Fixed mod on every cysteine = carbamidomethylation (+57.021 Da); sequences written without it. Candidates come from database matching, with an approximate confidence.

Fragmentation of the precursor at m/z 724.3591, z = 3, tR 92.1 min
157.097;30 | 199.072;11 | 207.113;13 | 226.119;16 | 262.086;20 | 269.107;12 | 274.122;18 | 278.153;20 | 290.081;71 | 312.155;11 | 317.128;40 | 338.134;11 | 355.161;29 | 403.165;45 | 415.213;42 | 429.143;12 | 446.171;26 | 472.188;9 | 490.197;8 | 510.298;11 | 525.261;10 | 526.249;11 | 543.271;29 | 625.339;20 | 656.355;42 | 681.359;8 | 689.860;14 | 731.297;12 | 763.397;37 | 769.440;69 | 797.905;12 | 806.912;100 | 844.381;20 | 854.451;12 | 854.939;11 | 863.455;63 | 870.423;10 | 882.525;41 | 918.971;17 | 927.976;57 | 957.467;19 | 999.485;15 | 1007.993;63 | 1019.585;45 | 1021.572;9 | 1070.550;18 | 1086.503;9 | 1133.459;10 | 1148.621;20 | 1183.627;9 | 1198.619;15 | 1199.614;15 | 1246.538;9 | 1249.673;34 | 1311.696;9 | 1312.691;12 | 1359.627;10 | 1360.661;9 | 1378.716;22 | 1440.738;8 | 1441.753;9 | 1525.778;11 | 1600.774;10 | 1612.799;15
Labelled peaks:
y2+ +MK 278.15
y3+ +H 415.21
y4+ +Q 543.27
y5+ +L 656.36
y6+ +L 769.44
y7+ +I 882.53
y8+ +H 1019.59
y8++ 510.30
y9+ +E 1148.62
y10+ +T 1249.67
y10++ 625.34
y11+ +E 1378.72
y11++ 689.86
y12+ +F 1525.78
y12++ 763.40
y13++ +S 806.91
y14++ +L 863.46
y15++ +E 927.98
y16++ +C 1007.99
b1+ +(+43.01)-I 157.10
b2+ +C 317.13
b3+ +E 446.17
y4-H2O+ 525.26
y4-NH3+ 526.25
y13-H2O++ 797.91
y14-H2O++ 854.45
y14-NH3++ 854.94
y15-H2O++ 918.97
y16-NH3++ 999.49
b14-NH3++ 870.42
int. CE-CO 262.09
int. HM 269.11
int. CE 290.08
int. CEL 403.17
int. CELS 490.20
Putative peptide: (+43.01)-ICELSFETEHILLQHMK
Estimated probability: 99%
Competing matches: none in contention
Modified residues: carbamylation on the N-terminus; Formula: C95H151N25O29S2; Calculated monoisotopic mass: 2170.0551 Da; Bonds covered: 15 of 16; Source protein: Zinc finger protein 280C (ZNF280C, Q8ND82); Location: 387-403; Species: Homo sapiens; Neutral mass: 2170.055 Da

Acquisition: The material is from Homo sapiens. Sample conditions: strain: U2OS; treatment: hydroxyurea; time: 24 h; extract: His10-SUMO-2 conjugate purification (denaturing). Protease: trypsin. Fragmentation | HCD.